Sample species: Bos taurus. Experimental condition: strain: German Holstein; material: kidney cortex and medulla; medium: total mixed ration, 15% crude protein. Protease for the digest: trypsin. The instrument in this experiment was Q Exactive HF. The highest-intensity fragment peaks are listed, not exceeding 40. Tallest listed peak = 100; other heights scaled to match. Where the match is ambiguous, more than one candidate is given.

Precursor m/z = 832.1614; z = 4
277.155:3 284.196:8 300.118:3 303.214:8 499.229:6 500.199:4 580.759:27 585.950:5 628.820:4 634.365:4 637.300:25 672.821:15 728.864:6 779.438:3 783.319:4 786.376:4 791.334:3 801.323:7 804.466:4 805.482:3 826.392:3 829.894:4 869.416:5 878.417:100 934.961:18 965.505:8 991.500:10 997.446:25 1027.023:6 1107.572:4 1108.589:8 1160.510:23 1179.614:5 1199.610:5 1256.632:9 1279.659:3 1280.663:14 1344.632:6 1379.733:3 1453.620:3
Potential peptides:
* SPEEGAETPVYLALLPSDAEGPHGEFISEKR, almost certain
Chemical formula: C147H225N37O51 | Precursor error: +0.4 ppm | Share of listed intensity explained: 66% | Cleavages seen: 16 of 30 | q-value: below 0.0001 | Source protein: Carbonyl reductase [NADPH] 1 (CBR1, Q3SZD7) | Position in protein: 243-273 | Neutral mass: 3324.616 Da | Stretches of unproven order: S1-G5, A6-T8, P9-V10, A19-E20, P22-H23, G24-E25, F26-E29, K30-R31
Fragment annotation: int YL (277.155); int PSD (300.118); y2 (303.214); b5 (500.199); y16+++ (585.950); y11++ (628.820); y13++ (728.864); y6 (779.438); b8-H2O (783.319); y14++ (786.376); b8 (801.323); y15++ (829.894); y16-H2O++ (869.416); y16++ (878.417); y17++ (934.961); y8 (965.505); y18++ (991.500); b10 (997.446); y19++ (1027.023); b11 (1160.510); y10 (1199.610); y11 (1256.632); b13 (1344.632)